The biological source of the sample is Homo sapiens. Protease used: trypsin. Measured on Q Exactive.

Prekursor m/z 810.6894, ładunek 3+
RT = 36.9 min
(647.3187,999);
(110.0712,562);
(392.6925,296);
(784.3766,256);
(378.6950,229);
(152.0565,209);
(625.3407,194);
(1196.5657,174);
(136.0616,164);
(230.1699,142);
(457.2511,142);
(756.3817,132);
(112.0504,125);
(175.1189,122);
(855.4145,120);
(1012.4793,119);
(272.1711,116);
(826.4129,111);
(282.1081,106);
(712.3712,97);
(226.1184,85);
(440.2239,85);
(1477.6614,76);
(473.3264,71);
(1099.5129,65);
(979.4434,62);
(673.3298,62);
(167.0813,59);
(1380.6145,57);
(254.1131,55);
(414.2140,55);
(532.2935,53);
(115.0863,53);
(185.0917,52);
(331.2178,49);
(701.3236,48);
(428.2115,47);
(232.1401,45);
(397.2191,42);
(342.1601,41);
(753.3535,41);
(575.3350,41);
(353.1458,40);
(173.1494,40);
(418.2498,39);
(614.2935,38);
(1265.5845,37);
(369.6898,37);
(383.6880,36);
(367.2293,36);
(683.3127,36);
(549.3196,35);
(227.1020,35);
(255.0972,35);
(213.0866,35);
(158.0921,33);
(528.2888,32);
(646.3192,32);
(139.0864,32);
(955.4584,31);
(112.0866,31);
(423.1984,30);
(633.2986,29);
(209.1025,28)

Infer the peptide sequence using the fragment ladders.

With m/z 810.6894 and charge 3+, the precursor has a neutral mass of 2429.046 Da.

y series (read from the C-terminus; start 19.018, water plus a proton):
y1 175.1189: +156.1011 = R
y2 232.1401: +57.0212 = G
y4 457.2511: +225.1110 = possibly P + Q
y5 528.2888: +71.0377 = A
y6 625.3407: +97.0519 = P
y7 712.3712: +87.0305 = S
y8 826.4129: +114.0417 = N
y9 955.4584: +129.0455 = E
y10 1012.4793: +57.0209 = G
y11 1099.5129: +87.0336 = S
y12 1196.5657: +97.0528 = P
Delta (MH+ - last y): 1233.49 = a gap, not read here

b series, N-terminal end first, starting from the mass of a proton (1.007):
b1 331.2178: +330.2105 = T with the terminal +229.16
b2 418.2498: +87.0320 = S
b? 532.2935: +114.0437 = a gap consistent with N, or G + G
b? 647.3187: +115.0252 = D
b? 784.3766: +137.0579 = H
b? 855.4145: +71.0379 = A

Between the cleavages of b 855.4145 and y 1196.5657, by the precursor mass: 379.08 = a gap, not read here

Partial sequence: (tmt)-TS<gap 114.0437>DHA<gap 379.08>PSGENSPA<gap 225.1110>GR.

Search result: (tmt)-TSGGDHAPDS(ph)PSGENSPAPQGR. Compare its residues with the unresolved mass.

The gap of 114.0437 is GG, calculated 114.043.
The gap of 379.08 is PDS(ph), calculated 379.078.
The gap of 225.1110 is PQ, calculated 225.111.
The whole peptide comes to 2429.045 Da, against 2429.046 measured.

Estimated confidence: near certain, 99%
Assignments:
647.3187	b5
110.0712	imm. H
392.6925	b6^2+
784.3766	b6
625.3407	y6
1196.5657	y12
230.1699	cleaved tag
457.2511	y4
756.3817	a6
175.1189	y1
855.4145	b7
1012.4793	y10
826.4129	y8
712.3712	y7
226.1184	int(PQ)
440.2239	y4-NH3
1477.6614	y15-H3PO4
1099.5129	y11
167.0813	int(PS-H2O)
1380.6145	y14-H3PO4
532.2935	b4
185.0917	int(PS)
331.2178	b1
428.2115	b7^2+
232.1401	y2
418.2498	b2
1265.5845	y13-H3PO4
383.6880	b6-H2O^2+
213.0866	int(PD)
158.0921	y1-NH3
528.2888	y5
955.4584	y9
112.0866	imm. R-NH3
633.2986	y13-H3PO4^2+
209.1025	int(HA)